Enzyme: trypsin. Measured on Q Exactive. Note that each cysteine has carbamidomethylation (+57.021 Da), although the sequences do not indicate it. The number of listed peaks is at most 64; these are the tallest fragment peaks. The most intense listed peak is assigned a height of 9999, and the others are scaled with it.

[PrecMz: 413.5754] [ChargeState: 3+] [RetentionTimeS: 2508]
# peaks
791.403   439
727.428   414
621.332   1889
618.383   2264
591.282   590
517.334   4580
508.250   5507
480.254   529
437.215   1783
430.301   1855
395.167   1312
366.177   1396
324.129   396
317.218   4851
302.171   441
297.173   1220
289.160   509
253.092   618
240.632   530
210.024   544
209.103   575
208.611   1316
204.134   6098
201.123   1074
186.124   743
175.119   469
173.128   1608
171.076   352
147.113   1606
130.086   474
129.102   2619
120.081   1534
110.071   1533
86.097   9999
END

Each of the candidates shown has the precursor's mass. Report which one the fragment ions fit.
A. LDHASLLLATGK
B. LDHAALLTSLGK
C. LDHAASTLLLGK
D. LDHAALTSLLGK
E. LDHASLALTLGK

Option D, LDHAALTSLLGK. The b and y ion matches total 4 for A, 8 for B, 7 for C, 10 for D and 5 for E.

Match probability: 0.99
Annotated peaks:
* 86.097 = immonium L/I
* 110.071 = immonium H
* 129.102 = y1-H2O
* 130.086 = y1-NH3
* 147.113 = y1
* 186.124 = y2-H2O
* 201.123 = a2
* 204.134 = y2
* 209.103 = HA internal
* 253.092 = DH internal
* 302.171 = LTS internal
* 317.218 = y3
* 324.129 = DHA internal
* 366.177 = b3
* 395.167 = DHAA internal
* 430.301 = y4
* 437.215 = b4
* 480.254 = a5
* 508.250 = b5
* 517.334 = y5
* 618.383 = y6
* 621.332 = b6
* 791.403 = b8-H2O